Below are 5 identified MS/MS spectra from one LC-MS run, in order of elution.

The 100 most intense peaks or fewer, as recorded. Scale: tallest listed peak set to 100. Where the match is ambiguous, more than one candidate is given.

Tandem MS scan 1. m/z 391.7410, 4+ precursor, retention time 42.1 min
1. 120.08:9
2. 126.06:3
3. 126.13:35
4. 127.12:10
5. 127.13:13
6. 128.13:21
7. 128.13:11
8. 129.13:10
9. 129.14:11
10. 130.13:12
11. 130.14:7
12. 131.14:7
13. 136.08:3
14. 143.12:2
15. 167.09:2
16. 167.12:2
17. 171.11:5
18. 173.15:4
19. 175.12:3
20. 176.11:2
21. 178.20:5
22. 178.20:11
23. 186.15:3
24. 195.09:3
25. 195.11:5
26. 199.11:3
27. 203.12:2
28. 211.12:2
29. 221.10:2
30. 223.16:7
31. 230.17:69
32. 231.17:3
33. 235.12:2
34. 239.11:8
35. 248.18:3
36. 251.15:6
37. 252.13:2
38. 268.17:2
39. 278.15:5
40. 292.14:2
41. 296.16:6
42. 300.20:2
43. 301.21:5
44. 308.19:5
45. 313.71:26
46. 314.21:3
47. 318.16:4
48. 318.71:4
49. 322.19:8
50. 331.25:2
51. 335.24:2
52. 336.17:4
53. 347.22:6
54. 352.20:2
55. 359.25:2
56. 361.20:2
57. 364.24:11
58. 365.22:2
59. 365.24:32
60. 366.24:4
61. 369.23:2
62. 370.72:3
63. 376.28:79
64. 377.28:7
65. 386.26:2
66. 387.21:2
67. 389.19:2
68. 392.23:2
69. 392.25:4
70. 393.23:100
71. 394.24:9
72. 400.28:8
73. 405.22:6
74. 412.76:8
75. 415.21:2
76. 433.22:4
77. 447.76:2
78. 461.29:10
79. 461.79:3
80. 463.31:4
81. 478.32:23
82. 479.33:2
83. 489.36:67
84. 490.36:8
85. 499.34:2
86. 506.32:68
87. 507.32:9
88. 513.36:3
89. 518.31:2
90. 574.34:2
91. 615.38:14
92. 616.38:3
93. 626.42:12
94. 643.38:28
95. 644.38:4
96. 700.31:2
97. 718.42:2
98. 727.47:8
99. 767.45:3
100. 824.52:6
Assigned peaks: 126.13 [reporter ion]; 127.12 [reporter ion]; 127.13 [reporter ion]; 128.13 [reporter ion]; 128.13 [reporter ion]; 129.13 [reporter ion]; 129.14 [reporter ion]; 130.13 [reporter ion]; 130.14 [reporter ion]; 131.14 [reporter ion]; 136.08 [imm(Y)]; 167.12 [internal PP-CO]; 171.11 [internal PT-CO]; 195.11 [internal PP]; 199.11 [internal PT]; 211.12 [internal TH-CO]; 221.10 [internal TH-H2O]; 223.16 [internal LH-CO]; 230.17 [intact tag]; 231.17 [intact tag iso1]; 235.12 [internal HP]; 239.11 [internal TH]; 251.15 [internal LH]; 278.15 [internal PPT-H2O]; 296.16 [internal PPT]; 313.71 [y3++]; 314.21 [y3++ iso1]; 318.16 [internal PTH-H2O]; 322.19 [b3++]; 336.17 [internal PTH]; 352.20 [internal THL]; 359.25 [y1-NH3]; 364.24 [y4++]; 365.24 [a1]; 366.24 [a1 iso1]; 370.72 [b4++]; 376.28 [y1]; 377.28 [y1 iso1]; 412.76 [y5++]; 433.22 [internal HPPT]; 461.29 [y6++]; 461.79 [y6++ iso1]; 478.32 [a2]; 479.33 [a2 iso1]; 489.36 [y2]; 490.36 [y2 iso1]; 506.32 [b2]; 507.32 [b2 iso1]; 615.38 [a3]; 616.38 [a3 iso1]; 626.42 [y3]; 643.38 [b3]; 644.38 [b3 iso1]; 727.47 [y4]; 824.52 [y5]
Candidates:
* (tmt)-YLHPPTHLK(tmt): 0.99
Explained intensity: 75%
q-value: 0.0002
From protein: Muscleblind-like protein 2 (Mbnl2, Q8C181)
Protein positions: 68-76
Order not fixed by the main ion series: Y1-L2

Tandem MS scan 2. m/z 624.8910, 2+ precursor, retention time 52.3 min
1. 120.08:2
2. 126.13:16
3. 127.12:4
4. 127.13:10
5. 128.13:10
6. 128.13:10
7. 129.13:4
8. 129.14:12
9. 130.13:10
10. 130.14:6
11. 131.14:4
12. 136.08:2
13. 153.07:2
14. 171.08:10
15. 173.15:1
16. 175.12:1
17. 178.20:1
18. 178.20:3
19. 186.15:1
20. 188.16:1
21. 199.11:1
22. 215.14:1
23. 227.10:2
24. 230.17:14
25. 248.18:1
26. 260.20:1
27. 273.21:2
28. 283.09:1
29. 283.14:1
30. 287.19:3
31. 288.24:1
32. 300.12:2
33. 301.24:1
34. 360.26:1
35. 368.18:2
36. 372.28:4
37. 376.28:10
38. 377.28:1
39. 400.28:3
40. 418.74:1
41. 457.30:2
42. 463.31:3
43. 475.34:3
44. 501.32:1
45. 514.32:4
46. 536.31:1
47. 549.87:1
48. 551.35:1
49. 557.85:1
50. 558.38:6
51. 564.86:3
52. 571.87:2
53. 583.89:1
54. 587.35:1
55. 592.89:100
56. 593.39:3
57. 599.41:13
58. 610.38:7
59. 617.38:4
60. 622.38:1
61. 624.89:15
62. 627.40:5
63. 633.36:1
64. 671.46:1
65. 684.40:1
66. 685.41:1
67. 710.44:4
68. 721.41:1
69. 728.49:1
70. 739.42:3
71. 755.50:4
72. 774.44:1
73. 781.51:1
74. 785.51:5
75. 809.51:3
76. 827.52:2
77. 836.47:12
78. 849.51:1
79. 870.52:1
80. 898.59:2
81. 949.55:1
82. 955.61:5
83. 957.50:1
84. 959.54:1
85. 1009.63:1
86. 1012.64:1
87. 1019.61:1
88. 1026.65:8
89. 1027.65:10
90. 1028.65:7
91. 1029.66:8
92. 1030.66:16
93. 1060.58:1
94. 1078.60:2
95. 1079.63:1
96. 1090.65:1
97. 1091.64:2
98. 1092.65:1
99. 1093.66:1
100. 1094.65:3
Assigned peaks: 126.13 [reporter ion]; 127.12 [reporter ion]; 127.13 [reporter ion]; 128.13 [reporter ion]; 128.13 [reporter ion]; 129.13 [reporter ion]; 129.14 [reporter ion]; 130.13 [reporter ion]; 130.14 [reporter ion]; 131.14 [reporter ion]; 230.17 [intact tag]; 287.19 [b1]; 372.28 [a2]; 376.28 [y1]; 377.28 [y1 iso1]; 400.28 [b2]; 457.30 [b3]; 475.34 [y2]; 514.32 [b4]; 558.38 [y3-CH4SO]; 592.89 [precursor-CH4SO++]; 593.39 [precursor-CH4SO++ iso1]; 599.41 [a5]; 622.38 [y3]; 624.89 [precursor++]; 627.40 [b5]; 671.46 [y4-CH4SO]; 710.44 [b6-CH4SO]; 728.49 [y5-CH4SO]; 774.44 [b6]; 785.51 [y6-CH4SO]; 809.51 [b7-CH4SO]; 849.51 [y6]; 898.59 [y7-CH4SO]
Candidates:
* (tmt)-GLGGIM(ox)VK(tmt): 0.90
Explained intensity: 64%
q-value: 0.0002
From protein: Metastasis-associated protein MTA2 (Mta2, Q9R190)
Protein positions: 552-559
Order not fixed by the main ion series: none

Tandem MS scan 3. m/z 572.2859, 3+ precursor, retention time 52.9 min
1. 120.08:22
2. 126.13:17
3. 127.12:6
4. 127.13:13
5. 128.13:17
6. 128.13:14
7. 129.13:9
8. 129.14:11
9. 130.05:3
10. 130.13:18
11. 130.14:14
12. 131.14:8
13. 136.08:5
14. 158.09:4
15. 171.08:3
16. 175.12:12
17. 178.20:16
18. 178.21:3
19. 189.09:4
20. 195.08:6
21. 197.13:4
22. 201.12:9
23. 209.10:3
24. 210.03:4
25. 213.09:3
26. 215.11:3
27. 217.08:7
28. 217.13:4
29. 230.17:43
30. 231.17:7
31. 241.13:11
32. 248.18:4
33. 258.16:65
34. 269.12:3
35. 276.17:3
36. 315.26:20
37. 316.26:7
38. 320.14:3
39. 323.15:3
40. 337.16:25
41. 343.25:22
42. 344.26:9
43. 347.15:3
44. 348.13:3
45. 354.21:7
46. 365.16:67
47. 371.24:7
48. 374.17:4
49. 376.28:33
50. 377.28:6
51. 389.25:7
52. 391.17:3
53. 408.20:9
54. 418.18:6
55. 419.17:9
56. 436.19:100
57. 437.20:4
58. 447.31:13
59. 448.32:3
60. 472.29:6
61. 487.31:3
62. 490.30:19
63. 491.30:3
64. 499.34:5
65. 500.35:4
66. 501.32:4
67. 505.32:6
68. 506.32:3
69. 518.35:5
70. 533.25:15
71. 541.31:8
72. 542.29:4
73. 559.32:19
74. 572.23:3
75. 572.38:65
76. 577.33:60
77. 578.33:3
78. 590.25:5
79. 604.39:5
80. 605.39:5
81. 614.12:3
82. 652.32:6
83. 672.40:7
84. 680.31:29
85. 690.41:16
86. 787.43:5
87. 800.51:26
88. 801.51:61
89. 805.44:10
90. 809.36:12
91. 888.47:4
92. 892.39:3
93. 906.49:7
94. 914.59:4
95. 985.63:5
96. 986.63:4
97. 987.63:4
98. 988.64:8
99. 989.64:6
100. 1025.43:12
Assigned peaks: 120.08 [imm(F)]; 126.13 [reporter ion]; 127.12 [reporter ion]; 127.13 [reporter ion]; 128.13 [reporter ion]; 128.13 [reporter ion]; 129.13 [reporter ion]; 129.14 [reporter ion]; 130.13 [reporter ion]; 130.14 [reporter ion]; 131.14 [reporter ion]; 158.09 [y1-NH3]; 171.08 [internal ST-H2O]; 175.12 [y1]; 189.09 [internal ST]; 201.12 [internal IS]; 209.10 [internal HA]; 217.08 [internal TD]; 258.16 [y2-H2O]; 276.17 [y2]; 323.15 [internal NHA]; 337.16 [a3]; 347.15 [b3-H2O]; 348.13 [b3-NH3]; 365.16 [b3]; 371.24 [y3-H2O]; 374.17 [internal PFE]; 389.25 [y3]; 408.20 [a4]; 418.18 [b4-H2O]; 419.17 [b4-NH3]; 436.19 [b4]; 437.20 [b4 iso1]; 472.29 [y4-H2O]; 490.30 [y4]; 491.30 [y4 iso1]; 533.25 [b5]; 559.32 [y5-H2O]; 577.33 [y5]; 578.33 [y5 iso1]; 590.25 [internal PFETD]; 652.32 [a6]; 672.40 [y6-H2O]; 680.31 [b6]; 690.41 [y6]; 787.43 [y7-H2O]; 805.44 [y7]; 809.36 [b7]; 888.47 [y8-H2O]; 892.39 [b8-H2O]; 906.49 [y8]; 1025.43 [b9]
Candidates:
* (ac)-ANHAPFETDISTLTR: 0.99
Explained intensity: 61%
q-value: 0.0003
From protein: Fructose-1,6-bisphosphatase 1 (Fbp1, Q9QXD6)
Protein positions: 2-16
Order not fixed by the main ion series: A1-H3

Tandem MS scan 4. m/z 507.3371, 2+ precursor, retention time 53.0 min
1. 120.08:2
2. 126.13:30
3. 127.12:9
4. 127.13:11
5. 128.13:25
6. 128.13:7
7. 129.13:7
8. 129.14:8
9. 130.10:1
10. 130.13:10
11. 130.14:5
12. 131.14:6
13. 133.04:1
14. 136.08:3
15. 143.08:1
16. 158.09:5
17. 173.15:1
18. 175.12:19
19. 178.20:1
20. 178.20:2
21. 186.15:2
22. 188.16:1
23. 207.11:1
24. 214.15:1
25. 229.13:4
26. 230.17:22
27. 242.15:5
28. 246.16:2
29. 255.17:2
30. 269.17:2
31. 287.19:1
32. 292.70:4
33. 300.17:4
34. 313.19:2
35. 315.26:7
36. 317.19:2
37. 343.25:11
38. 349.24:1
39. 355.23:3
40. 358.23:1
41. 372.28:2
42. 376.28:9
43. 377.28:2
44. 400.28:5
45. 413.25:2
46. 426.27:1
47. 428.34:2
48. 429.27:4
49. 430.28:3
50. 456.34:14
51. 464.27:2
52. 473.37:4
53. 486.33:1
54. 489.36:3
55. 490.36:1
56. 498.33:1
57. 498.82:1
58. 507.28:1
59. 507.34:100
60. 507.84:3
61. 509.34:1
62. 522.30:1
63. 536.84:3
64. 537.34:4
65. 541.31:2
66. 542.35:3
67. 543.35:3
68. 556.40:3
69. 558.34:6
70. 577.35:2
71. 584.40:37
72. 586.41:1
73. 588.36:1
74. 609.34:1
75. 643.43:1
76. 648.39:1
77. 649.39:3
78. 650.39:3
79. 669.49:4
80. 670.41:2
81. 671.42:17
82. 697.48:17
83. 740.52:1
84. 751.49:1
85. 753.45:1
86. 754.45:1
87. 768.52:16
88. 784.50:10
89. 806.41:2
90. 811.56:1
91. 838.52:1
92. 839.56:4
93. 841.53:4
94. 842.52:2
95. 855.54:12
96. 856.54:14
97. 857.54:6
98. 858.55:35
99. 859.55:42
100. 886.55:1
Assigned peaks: 126.13 [reporter ion]; 127.12 [reporter ion]; 127.13 [reporter ion]; 128.13 [reporter ion]; 128.13 [reporter ion]; 129.13 [reporter ion]; 129.14 [reporter ion]; 130.13 [reporter ion]; 130.14 [reporter ion]; 131.14 [reporter ion]; 143.08 [internal AA]; 158.09 [y1-NH3]; 175.12 [y1]; 214.15 [internal IQ-CO]; 229.13 [y2-NH3]; 230.17 [intact tag]; 242.15 [internal IQ]; 246.16 [y2]; 300.17 [y3-NH3]; 313.19 [internal QIA]; 315.26 [a1]; 317.19 [y3]; 343.25 [b1]; 355.23 [internal IQI]; 413.25 [y4-NH3]; 426.27 [internal IQIA]; 428.34 [a2]; 430.28 [y4]; 456.34 [b2]; 498.33 [precursor-H2O++]; 498.82 [precursor-NH3++]; 507.34 [precursor++]; 507.84 [precursor++ iso1]; 541.31 [y5-NH3]; 556.40 [a3]; 558.34 [y5]; 584.40 [b3]; 669.49 [a4]; 671.42 [y6]; 697.48 [b4]; 740.52 [a5]; 751.49 [b5-NH3]; 768.52 [b5]; 811.56 [a6]; 839.56 [b6]
Candidates:
* (tmt)-LIQIAAR: 0.95
Explained intensity: 67%
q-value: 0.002
Order not fixed by the main ion series: none

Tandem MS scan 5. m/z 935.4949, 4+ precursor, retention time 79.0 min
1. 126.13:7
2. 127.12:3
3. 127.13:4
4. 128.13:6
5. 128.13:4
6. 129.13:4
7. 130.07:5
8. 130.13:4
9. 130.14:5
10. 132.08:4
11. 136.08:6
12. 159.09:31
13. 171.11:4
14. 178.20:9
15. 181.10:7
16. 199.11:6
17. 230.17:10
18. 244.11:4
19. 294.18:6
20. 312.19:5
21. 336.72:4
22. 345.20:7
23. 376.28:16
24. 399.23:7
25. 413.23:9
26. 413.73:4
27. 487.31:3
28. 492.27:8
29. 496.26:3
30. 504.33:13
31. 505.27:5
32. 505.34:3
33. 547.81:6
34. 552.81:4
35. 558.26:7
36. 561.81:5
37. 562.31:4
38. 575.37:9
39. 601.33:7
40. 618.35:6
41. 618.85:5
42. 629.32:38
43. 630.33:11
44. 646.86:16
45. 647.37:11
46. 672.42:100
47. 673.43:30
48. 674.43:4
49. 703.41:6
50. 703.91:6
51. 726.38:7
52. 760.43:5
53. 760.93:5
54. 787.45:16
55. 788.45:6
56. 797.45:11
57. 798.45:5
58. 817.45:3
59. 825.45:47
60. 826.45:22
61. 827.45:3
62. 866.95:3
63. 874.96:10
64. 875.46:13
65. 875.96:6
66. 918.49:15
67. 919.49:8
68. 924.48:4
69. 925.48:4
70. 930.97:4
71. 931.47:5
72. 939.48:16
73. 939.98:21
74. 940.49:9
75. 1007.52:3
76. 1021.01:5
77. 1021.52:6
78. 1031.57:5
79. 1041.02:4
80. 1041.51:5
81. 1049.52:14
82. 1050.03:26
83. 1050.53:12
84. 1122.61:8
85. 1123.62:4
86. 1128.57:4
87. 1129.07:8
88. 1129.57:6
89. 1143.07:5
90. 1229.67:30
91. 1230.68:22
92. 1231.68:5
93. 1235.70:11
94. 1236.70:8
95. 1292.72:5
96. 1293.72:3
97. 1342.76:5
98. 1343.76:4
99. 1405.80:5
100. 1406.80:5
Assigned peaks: 126.13 [reporter ion]; 127.12 [reporter ion]; 127.13 [reporter ion]; 128.13 [reporter ion]; 128.13 [reporter ion]; 129.13 [reporter ion]; 130.13 [reporter ion]; 130.14 [reporter ion]; 136.08 [imm(Y)]; 159.09 [imm(W)]; 171.11 [internal IG]; 181.10 [internal PT-H2O]; 199.11 [internal PT]; 230.17 [intact tag]; 244.11 [internal GW]; 294.18 [internal PVP]; 312.19 [internal LPT]; 336.72 [y4++]; 345.20 [b1]; 376.28 [y1]; 413.23 [b5++]; 413.73 [b5++ iso1]; 487.31 [y2-NH3]; 492.27 [b2]; 496.26 [b7-H2O++]; 504.33 [y2]; 505.27 [b7++]; 505.34 [y2 iso1]; 552.81 [b8-H2O++]; 558.26 [internal PTIMD]; 561.81 [b8++]; 562.31 [b8++ iso1]; 575.37 [y3]; 601.33 [a3]; 618.35 [b9++]; 618.85 [b9++ iso1]; 629.32 [b3]; 630.33 [b3 iso1]; 646.86 [b10++]; 647.37 [b10++ iso1]; 672.42 [y4]; 673.43 [y4 iso1]; 674.43 [y4 iso2]; 703.41 [b11++]; 703.91 [b11++ iso1]; 726.38 [b4]; 760.43 [b12++]; 760.93 [b12++ iso1]; 787.45 [y5]; 788.45 [y5 iso1]; 797.45 [a5]; 798.45 [a5 iso1]; 817.45 [b13++]; 825.45 [b5]; 826.45 [b5 iso1]; 827.45 [b5 iso2]; 874.96 [b14++]; 875.46 [b14++ iso1]; 875.96 [b14++ iso2]; 918.49 [y6]; 919.49 [y6 iso1]; 930.97 [b15-NH3++]; 931.47 [b15-NH3++ iso1]; 939.48 [b15++]; 939.98 [b15++ iso1]; 940.49 [b15++ iso2]; 1021.01 [b16++]; 1021.52 [b16++ iso1]; 1031.57 [y7]; 1041.02 [b17-NH3++]; 1041.51 [b17-NH3++ iso1]; 1049.52 [b17++]; 1050.03 [b17++ iso1]; 1050.53 [b17++ iso2]; 1122.61 [b8]; 1123.62 [b8 iso1]; 1229.67 [y9]; 1230.68 [y9 iso1]; 1231.68 [y9 iso2]; 1235.70 [b9]; 1236.70 [b9 iso1]; 1292.72 [b10]; 1293.72 [b10 iso1]; 1342.76 [y10]; 1343.76 [y10 iso1]; 1405.80 [b11]; 1406.80 [b11 iso1]
Candidates:
* (tmt)-DFHPVPSIIGINNDEYGWILPTIMDPAQK(tmt): 0.99
Explained intensity: 93%
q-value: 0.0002
From protein: Pyrethroid hydrolase Ces2e (Ces2e, Q8BK48)
Protein positions: 331-359
Order not fixed by the main ion series: P6-S7, W18-I19, P21-T22

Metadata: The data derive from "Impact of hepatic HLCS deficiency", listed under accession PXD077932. organism=Mus musculus. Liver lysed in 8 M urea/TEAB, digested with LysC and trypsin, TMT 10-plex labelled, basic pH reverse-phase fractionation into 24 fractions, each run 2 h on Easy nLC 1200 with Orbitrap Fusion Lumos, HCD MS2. The sample: run type: fraction series; material: liver; genotype: Hlcs floxed; time: 24 h fasted; tmt mix: eGFP-injected control and iCre-injected Hlcs liver knockout; fraction: 11. Enzymatic digestion was performed using trypsin. For these measurements the instrument was Orbitrap Fusion Lumos and fragmentation was done by HCD.